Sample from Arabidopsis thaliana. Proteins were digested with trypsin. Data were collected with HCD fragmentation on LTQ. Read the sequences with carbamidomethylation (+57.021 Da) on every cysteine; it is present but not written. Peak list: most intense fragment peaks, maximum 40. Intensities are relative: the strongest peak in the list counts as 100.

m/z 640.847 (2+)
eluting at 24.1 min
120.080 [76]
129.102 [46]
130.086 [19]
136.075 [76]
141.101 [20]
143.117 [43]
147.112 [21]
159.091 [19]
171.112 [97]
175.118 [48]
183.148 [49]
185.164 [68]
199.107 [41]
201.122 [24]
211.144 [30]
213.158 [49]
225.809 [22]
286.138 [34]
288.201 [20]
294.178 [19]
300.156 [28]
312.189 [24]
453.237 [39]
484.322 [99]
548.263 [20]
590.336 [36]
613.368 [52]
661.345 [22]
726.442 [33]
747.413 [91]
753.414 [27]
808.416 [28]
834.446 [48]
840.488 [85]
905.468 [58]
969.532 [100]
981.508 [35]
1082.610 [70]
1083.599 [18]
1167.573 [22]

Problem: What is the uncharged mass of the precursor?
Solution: 1279.679 Da, the result of (m/z minus 1.00728) times 2.

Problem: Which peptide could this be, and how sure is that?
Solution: VIYPFIDANTK (almost certain)

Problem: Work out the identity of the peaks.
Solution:
120.08 → imm(F)
129.10 → y1-H2O
130.09 → y1-NH3
136.08 → imm(Y)
147.11 → y1
185.16 → a2
213.16 → b2
300.16 → internal IDA
453.24 → y8(2+)
548.26 → y5
661.35 → y6
808.42 → y7
905.47 → y8
Probably co-isolated: TPLENLEPVLR (2+), giving y1 175.12, b2 199.11, y2 288.20, b3 312.19, y4 484.32, y5 613.37, y6 726.44, y7 840.49, y8 969.53, y9 1082.61